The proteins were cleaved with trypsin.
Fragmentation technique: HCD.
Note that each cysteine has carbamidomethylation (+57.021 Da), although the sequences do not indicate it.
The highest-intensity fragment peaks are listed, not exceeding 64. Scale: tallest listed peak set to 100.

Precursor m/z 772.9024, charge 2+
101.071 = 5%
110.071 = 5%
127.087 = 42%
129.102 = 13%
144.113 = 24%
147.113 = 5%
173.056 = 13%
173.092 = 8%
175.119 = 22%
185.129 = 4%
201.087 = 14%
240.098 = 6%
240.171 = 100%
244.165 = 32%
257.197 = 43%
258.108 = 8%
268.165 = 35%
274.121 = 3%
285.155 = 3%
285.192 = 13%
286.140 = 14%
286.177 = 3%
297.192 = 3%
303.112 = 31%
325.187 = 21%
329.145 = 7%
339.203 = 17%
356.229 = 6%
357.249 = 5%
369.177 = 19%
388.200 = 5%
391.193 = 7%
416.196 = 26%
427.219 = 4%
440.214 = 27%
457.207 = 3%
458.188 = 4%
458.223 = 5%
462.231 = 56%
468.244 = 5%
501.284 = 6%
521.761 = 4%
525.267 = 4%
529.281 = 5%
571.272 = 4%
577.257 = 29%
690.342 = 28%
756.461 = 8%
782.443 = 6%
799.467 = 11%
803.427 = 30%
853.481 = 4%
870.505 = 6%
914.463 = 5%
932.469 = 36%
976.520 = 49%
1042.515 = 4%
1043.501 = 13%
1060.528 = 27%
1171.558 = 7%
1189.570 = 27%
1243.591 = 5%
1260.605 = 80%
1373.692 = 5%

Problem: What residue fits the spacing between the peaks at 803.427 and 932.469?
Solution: Between the peaks lies a gap of 129.042, matching glutamate (E), for which the residue mass is 129.043.

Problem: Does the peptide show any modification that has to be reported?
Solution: Yes. Modification list: carbamylation on the N-terminus.

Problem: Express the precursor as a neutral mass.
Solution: With 1.00728 as the proton mass, (m/z − 1.00728) × 2 = 1543.790 Da.

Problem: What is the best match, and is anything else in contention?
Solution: (+43.01)-KIAEQELLDASER
Match confidence: strong
Alternatives: none found

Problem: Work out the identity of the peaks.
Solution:
m/z 1260.605: y11
m/z 462.231: y4
m/z 257.197: a2
m/z 932.469: y8
m/z 268.165: b2-NH3
m/z 803.427: y7
m/z 577.257: y5
m/z 690.342: y6
m/z 1189.570: y10
m/z 1060.528: y9
m/z 144.113: a1
m/z 175.119: y1
m/z 339.203: b3-NH3
m/z 201.087: int. AE
m/z 1043.501: y9-NH3
m/z 285.192: b2
m/z 258.108: int. EQ
m/z 173.092: int. AE-CO
m/z 1171.558: y10-H2O
m/z 391.193: y3
m/z 329.145: int. AEQ
m/z 240.098: int. EQ-H2O
m/z 356.229: b3
m/z 1373.692: y12
m/z 458.223: y8-NH3(2+)
m/z 101.071: Imm-Q
m/z 1243.591: y11-NH3
m/z 914.463: y8-H2O
m/z 468.244: b4-NH3
m/z 521.761: y9-H2O(2+)
m/z 1042.515: y9-H2O
m/z 458.188: int. AEQE
m/z 185.129: int. IA

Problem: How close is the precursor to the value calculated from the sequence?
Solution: theoretical_mz=772.8994; error=+3.9 ppm.

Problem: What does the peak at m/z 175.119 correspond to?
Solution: The peak at m/z 175.119 is y1: the last residue (R), charge 1+.

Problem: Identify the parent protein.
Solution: Myosin-2 (MYH2, Q9UKX2), residues 1706 to 1718 (not unique: other genes encoding it, 2).

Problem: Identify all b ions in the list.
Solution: b2 and b3.